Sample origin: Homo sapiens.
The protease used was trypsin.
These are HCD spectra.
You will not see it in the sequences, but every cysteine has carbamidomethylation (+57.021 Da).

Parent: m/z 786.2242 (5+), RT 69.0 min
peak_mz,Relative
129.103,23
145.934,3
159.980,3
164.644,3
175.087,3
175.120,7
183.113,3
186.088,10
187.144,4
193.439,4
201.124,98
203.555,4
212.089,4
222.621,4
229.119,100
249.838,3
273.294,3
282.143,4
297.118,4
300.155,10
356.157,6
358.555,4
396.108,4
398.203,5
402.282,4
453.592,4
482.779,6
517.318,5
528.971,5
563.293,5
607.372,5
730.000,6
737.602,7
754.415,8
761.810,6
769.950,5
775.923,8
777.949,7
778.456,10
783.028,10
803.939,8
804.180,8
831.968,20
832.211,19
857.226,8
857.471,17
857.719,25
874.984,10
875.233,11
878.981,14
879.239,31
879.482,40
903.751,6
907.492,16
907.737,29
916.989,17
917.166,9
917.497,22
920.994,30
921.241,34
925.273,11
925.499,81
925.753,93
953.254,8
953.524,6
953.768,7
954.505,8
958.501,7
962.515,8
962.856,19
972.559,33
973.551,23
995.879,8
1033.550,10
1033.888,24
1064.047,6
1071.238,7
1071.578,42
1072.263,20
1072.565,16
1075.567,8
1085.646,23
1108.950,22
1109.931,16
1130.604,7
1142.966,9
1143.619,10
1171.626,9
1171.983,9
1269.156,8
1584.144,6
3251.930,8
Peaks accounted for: [(175.120, "y1 +R"), (402.282, "y3 +VK"), (517.318, "y4 +D"), (972.559, "y8"), (1085.646, "y9 +L"), (607.372, "y10²⁺ +K"), (777.949, "y13²⁺ +QNV"), (1130.604, "y19²⁺"), (962.515, "y24³⁺"), (1033.550, "y26³⁺ +NV"), (1071.238, "y27³⁺ +L"), (1108.950, "y28³⁺ +L"), (1171.626, "y30³⁺ +ST"), (229.119, "b2 +VE"), (300.155, "b3 +A"), (282.143, "b3-H2O"), (201.124, "a2"), (778.456, "y13²⁺ M+1"), (962.856, "y24³⁺ M+1"), (1033.888, "y26³⁺ M+1"), (1071.578, "y27³⁺ M+1")]
Putative IDs:
1. VEANSTLLNVHIVFEGEKEFDQNVKLWGVIDVKR via the M+1 peak: 0.55
2. VEANSTLLNVHIVFEGEKEFDQN[Deamidated]VKLWGVIDVKR: 0.20
3. VEANSTLLNVHIVFEGEKEFDQ[Deamidated]NVKLWGVIDVKR: 0.10
4. something else: 0.15
From protein: Cysteine and histidine-rich domain-containing protein 1 (CHORDC1, Q9UHD1)
Protein positions: 257-290
Precursor neutral mass: 3926.085 Da (M+1 peak)